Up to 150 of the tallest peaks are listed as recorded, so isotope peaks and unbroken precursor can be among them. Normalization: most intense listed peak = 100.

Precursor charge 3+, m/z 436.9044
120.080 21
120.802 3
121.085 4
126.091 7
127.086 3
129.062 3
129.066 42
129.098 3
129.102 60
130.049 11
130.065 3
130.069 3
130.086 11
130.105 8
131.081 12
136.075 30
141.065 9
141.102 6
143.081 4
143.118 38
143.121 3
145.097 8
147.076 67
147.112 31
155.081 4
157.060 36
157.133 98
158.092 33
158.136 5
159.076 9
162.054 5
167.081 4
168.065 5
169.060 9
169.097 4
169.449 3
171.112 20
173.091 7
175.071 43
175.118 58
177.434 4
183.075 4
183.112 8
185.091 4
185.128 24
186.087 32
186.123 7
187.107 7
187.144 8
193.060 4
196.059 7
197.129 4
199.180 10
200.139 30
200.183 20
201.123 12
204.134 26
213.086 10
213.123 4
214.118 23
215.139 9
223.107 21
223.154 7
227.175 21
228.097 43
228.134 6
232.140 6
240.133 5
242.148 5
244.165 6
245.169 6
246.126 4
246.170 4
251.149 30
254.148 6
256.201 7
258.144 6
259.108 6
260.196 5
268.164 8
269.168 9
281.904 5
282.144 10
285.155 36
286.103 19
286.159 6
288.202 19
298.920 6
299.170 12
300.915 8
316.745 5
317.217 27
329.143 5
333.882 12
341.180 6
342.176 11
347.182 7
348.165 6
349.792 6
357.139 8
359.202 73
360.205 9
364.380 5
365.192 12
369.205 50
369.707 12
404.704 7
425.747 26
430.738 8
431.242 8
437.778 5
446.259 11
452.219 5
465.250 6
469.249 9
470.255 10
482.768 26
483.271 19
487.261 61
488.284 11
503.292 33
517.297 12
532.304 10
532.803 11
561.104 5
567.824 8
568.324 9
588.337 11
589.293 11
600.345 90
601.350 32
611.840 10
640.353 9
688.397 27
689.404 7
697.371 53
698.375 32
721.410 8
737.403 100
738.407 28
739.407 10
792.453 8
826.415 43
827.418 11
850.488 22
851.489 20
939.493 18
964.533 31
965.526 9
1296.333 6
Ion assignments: [(175.118, "y1"), (359.202, "y3"), (487.261, "y4"), (600.345, "y5"), (737.403, "y6"), (369.205, "y6++"), (850.488, "y7"), (425.747, "y7++"), (964.533, "y8"), (482.768, "y8++"), (532.304, "y9++"), (567.824, "y10++"), (175.071, "b2"), (158.092, "y1-NH3"), (342.176, "y3-NH3"), (469.249, "y4-H2O"), (157.060, "b2-H2O"), (228.097, "b3-H2O"), (147.076, "a2"), (240.133, "int(SAV-H2O)"), (258.144, "int(SAV)"), (285.155, "int(AVN)"), (365.192, "int(NLH)"), (286.159, "int(AVN) M+1"), (360.205, "y3 M+1"), (369.707, "y6++ M+1"), (483.271, "y8++ M+1"), (532.803, "y9++ M+1"), (568.324, "y10++ M+1"), (601.350, "y5 M+1"), (738.407, "y6 M+1"), (739.407, "y6 M+2"), (851.489, "y7 M+1")]
Candidate: SSAVNLHLQPSR (99%)
Molecular formula: C55H93N19O18
Monoisotopic mass: 1307.6946 Da
Explained intensity: 41%
From protein: Protein VHS2 (VHS2, P40463)
Protein's organism: Saccharomyces cerevisiae
Measured neutral mass: 1307.691 Da
Order taken from the database: P10-S11

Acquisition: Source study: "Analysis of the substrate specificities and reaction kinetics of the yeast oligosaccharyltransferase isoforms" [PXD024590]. The biological material was derived from Saccharomyces cerevisiae. The protein sample was treated with trypsin for digestion. Spectra from Q Exactive, fragmentation method HCD.